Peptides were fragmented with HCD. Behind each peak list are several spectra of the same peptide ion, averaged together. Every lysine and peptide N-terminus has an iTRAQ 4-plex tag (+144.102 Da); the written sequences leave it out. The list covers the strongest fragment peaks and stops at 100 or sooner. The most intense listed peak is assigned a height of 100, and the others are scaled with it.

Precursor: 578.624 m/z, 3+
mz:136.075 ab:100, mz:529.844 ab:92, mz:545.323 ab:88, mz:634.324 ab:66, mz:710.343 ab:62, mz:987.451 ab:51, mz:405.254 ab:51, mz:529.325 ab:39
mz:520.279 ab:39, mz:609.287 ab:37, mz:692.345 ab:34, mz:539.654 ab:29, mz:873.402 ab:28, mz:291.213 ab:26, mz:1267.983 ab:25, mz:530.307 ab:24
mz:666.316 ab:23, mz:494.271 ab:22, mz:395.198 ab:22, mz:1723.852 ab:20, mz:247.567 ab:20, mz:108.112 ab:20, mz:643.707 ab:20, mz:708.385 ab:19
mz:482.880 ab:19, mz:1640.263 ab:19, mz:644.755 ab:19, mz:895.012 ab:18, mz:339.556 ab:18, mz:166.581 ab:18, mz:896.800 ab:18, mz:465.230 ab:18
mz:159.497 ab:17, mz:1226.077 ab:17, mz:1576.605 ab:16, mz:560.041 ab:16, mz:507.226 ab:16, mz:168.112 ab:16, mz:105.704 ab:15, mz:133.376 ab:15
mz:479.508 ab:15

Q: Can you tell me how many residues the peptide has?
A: 12 residues long.

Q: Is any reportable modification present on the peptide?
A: No modifications to list.

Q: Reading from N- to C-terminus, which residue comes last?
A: It is lysine (K).

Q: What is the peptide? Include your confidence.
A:
- SYVDTYNINDNK (99%)

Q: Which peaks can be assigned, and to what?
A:
291.213	y1+
405.254	y2+
520.279	y3+
634.324	y4+
395.198	b2+
494.271	b3+
609.287	b4+
710.343	b5+
873.402	b6+
987.451	b7+
692.345	b5-H2O+
136.075	Imm-Y

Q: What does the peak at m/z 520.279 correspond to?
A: What appears at m/z 520.279 is y3+, namely the last 3 residues (DNK), charge 1+.

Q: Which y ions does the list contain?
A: y1, y2, y3 and y4.